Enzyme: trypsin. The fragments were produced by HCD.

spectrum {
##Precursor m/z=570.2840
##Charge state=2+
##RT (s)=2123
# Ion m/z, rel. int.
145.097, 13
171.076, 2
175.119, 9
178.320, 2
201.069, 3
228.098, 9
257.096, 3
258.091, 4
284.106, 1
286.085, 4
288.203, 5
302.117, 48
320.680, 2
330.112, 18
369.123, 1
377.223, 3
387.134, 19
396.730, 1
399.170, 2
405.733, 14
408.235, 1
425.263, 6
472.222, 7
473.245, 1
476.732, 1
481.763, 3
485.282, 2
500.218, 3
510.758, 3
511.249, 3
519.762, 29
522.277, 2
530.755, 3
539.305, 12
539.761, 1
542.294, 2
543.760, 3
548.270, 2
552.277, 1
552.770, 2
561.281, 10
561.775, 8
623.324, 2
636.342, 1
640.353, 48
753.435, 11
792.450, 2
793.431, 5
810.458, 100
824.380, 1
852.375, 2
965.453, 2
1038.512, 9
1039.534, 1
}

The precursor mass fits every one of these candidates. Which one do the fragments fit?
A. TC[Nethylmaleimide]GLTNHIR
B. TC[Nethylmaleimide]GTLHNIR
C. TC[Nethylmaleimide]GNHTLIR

The answer is A. A count of matched b and y ions gives 17 for A, 13 for B and 12 for C.

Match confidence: confident
Labelled peaks: [(810.458, "y7"), (640.353, "y5"), (302.117, "a2"), (519.762, "y8^2+"), (387.134, "b3"), (330.112, "b2"), (405.733, "y7^2+"), (539.305, "y4"), (753.435, "y6"), (561.281, "precursor-18^2+"), (175.119, "y1"), (1038.512, "y8"), (561.775, "precursor-17^2+"), (472.222, "a4"), (425.263, "y3"), (288.203, "y2"), (793.431, "y7-17"), (258.091, "int C[Nethylmaleimide]G-28"), (286.085, "int C[Nethylmaleimide]G"), (511.249, "y8-17^2+"), (510.758, "y8-18^2+"), (500.218, "b4"), (377.223, "y6^2+"), (852.375, "b7"), (965.453, "b8"), (623.324, "y5-17"), (399.170, "int C[Nethylmaleimide]GL"), (792.450, "y7-18"), (522.277, "y4-17"), (320.680, "y5^2+"), (369.123, "b3-18"), (396.730, "y7-18^2+"), (408.235, "y3-17")]